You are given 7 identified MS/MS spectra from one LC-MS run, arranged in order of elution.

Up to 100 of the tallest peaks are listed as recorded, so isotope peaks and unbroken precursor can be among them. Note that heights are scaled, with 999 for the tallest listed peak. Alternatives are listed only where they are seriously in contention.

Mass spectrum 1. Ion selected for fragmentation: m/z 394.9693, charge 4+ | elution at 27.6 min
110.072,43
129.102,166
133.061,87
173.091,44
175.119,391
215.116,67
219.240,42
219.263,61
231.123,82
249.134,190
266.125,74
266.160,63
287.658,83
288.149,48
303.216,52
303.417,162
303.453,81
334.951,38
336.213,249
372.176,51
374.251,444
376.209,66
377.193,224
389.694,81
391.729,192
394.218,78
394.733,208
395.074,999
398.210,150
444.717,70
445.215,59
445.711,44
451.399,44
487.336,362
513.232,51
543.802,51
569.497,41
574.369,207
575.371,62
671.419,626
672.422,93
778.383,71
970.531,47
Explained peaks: y1 (175.12) | y2 (303.22) | y3 (374.25) | y4 (487.34) | y5 (574.37) | y6 (671.42) | y6(2+) (336.21) | y10(2+) (543.80) | b2 (266.16) | b7 (778.38) | b7(2+) (389.69) | y7-NH3(2+) (391.73) | b2-NH3 (249.13) | b3-H2O (376.21) | b3-NH3 (377.19) | b5-H2O(2+) (287.66) | b5-NH3(2+) (288.15) | b8-H2O(2+) (444.72) | internal-TA (173.09) | internal-HQ (266.13) | internal-PTADQ (513.23) | imm H (110.07) | b8-H2O(2+)+i (445.22) | y5+i (575.37) | y6+i (672.42)
Peptide matches:
1) KHQPTADQPSLAKR (confidence 99%)

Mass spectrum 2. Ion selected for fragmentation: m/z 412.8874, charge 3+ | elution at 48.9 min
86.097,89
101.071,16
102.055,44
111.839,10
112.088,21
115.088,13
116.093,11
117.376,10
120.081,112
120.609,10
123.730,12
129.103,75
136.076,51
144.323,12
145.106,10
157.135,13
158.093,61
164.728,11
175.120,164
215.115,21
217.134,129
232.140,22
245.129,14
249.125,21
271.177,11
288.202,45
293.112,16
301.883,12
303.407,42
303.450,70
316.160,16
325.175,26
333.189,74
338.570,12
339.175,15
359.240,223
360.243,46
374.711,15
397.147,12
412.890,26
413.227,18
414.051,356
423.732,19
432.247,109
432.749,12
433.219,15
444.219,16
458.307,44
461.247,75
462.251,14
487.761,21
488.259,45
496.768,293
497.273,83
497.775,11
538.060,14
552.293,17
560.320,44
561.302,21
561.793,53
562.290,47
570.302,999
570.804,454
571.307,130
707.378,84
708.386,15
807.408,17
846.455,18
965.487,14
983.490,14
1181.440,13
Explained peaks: y1 (175.12) | y2 (232.14) | y3 (333.19) | y4 (461.25) | y5 (560.32) | y6 (707.38) | y7(2+) (432.25) | y8(2+) (496.77) | y9(2+) (570.30) | b2 (245.13) | b5(2+) (339.18) | y1-NH3 (158.09) | y2-NH3 (215.12) | y3-NH3 (316.16) | y4-NH3 (444.22) | y7-NH3 (846.46) | y7-NH3(2+) (423.73) | y8-H2O(2+) (487.76) | y8-NH3(2+) (488.26) | y9-H2O(2+) (561.30) | y9-NH3(2+) (561.79) | a2 (217.13) | parent(3+) (412.89) | internal-FER (433.22) | imm Q (101.07) | imm E (102.06) | imm R-NH3 (112.09) | imm F (120.08) | parent(3+)+i (413.23) | y7(2+)+i (432.75) | y4+i (462.25) | y8(2+)+i (497.27) | y8(2+)+2i (497.78) | y9-NH3(2+)+i (562.29) | y9(2+)+i (570.80) | y9(2+)+2i (571.31) | y6+i (708.39)
Peptide matches:
1) PFERFVQTGR (confidence 99%)

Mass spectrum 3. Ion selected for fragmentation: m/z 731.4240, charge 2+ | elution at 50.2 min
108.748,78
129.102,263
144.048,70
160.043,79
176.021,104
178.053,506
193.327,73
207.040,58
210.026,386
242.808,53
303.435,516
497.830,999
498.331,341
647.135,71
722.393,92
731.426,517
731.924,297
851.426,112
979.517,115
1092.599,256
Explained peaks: y6 (722.39) | y7 (851.43) | y8 (979.52) | y9 (1092.60) | parent(2+) (731.43) | parent(2+)+i (731.92)
Peptide matches:
1) AKGLLKEYEVVGR (confidence 90%)

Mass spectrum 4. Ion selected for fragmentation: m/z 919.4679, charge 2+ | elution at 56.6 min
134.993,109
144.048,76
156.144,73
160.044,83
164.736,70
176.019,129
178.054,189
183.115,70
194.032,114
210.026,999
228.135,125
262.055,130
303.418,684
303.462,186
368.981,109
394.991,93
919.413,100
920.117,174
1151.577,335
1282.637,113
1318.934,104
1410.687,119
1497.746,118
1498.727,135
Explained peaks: y10 (1151.58) | y11 (1282.64) | y12 (1410.69) | b3 (228.14)
Peptide matches:
1) VGALSQMSTTNQGQFIR (confidence 90%)

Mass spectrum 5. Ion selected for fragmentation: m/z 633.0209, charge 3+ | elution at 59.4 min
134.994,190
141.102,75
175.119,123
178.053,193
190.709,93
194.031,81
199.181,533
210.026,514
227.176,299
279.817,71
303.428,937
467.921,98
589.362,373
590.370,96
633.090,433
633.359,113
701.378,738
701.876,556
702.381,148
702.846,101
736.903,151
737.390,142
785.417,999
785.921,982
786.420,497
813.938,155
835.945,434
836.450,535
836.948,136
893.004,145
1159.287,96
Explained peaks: y1 (175.12) | y13(2+) (701.38) | y15(2+) (785.42) | y16(2+) (835.95) | b2 (227.18) | a2 (199.18) | y13(2+)+i (701.88) | y13(2+)+2i (702.38) | y15(2+)+i (785.92) | y15(2+)+2i (786.42) | y16(2+)+i (836.45) | y16(2+)+2i (836.95)
Peptide matches:
1) ILTPAPFQGRLPAGTMAR (confidence 90%)

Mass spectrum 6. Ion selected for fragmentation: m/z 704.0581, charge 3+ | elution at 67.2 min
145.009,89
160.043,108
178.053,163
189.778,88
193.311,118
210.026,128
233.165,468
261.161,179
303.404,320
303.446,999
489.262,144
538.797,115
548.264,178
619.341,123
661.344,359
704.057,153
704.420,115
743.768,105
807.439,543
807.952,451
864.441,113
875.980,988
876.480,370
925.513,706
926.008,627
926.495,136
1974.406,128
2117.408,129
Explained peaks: y4 (548.26) | y5 (661.34) | y14(2+) (875.98) | y15(2+) (925.51) | b2 (261.16) | b10(2+) (619.34) | a2 (233.17) | parent(3+) (704.06) | y14(2+)+i (876.48) | y15(2+)+i (926.01)
Peptide matches:
1) FLVHNVRELEVLLMQNR (confidence 90%)

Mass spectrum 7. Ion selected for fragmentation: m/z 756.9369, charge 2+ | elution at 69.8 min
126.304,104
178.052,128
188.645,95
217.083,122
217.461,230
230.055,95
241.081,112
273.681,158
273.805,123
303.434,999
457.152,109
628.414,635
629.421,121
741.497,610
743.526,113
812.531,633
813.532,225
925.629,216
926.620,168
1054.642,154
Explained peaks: y6 (628.41) | y7 (741.50) | y8 (812.53) | y9 (925.63) | internal-SE (217.08) | y6+i (629.42) | y8+i (813.53)
Peptide matches:
1) LSEEELALGALLVR (confidence 90%)

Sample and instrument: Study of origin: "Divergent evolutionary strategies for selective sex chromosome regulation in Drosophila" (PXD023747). The sample was sourced from Drosophila virilis. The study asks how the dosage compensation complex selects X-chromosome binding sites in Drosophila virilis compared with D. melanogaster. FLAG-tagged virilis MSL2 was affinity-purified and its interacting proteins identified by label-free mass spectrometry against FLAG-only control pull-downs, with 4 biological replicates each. FLAG pull-down; on-bead trypsin digestion, reduction, alkylation, desalting; Ultimate 3000 nanoLC, 15 cm ReproSil C18-AQ column, 50-min acetonitrile gradient; Q Exactive HF, data-dependent top-10 acquisition, label-free. Experimental condition: treatment: FLAG-only control pull-down; extract: anti-FLAG affinity purification, on-bead tryptic digest. Digest: trypsin. MS instrument: Q Exactive HF | fragmentation: HCD.